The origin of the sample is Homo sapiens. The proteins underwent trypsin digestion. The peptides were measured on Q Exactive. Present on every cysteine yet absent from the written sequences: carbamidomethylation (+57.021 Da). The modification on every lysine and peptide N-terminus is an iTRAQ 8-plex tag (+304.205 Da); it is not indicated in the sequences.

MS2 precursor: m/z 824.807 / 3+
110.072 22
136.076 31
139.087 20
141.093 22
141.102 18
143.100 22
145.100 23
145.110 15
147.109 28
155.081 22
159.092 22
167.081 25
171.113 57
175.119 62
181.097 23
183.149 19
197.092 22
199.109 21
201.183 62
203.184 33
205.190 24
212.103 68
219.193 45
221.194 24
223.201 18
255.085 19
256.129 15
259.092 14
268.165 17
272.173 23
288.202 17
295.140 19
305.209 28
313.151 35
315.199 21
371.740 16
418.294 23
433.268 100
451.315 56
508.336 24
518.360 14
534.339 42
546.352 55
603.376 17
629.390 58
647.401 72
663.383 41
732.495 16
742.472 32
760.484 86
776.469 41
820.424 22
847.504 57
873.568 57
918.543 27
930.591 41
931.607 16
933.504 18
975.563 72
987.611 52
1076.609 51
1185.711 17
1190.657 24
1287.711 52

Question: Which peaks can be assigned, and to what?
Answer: 175.119 = y1 | 288.202 = y2 | 534.339 = y4 | 663.383 = y5 | 776.469 = y6 | 847.504 = y7 | 918.543 = y8 | 975.563 = y9 | 1076.609 = y10 | 1190.657 = y11 | 1287.711 = y12 | 433.268 = b1 | 546.352 = b2 | 647.401 = b3 | 760.484 = b4 | 873.568 = b5 | 930.591 = b6 | 987.611 = b7 | 1185.711 = b9 | 629.390 = b3-H2O | 742.472 = b4-H2O | 518.360 = a2 | 732.495 = a4 | 155.081 = internal-GP | 171.113 = internal-LG | 181.097 = internal-PT-H2O | 199.109 = internal-PT | 212.103 = internal-PN | 256.129 = internal-GPT | 295.140 = internal-TPN-H2O | 313.151 = internal-TPN

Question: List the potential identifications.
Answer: QLTLLGGPTPNTGAALEFVLR (0.99)

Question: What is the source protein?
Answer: Collagen alpha-3(VI) chain (COL6A3, P12111), residues 1097 to 1117.

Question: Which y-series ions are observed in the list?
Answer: y1, y2, y4, y5, y6, y7, y8, y9, y10, y11 and y12.

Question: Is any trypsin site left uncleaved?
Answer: No site was missed.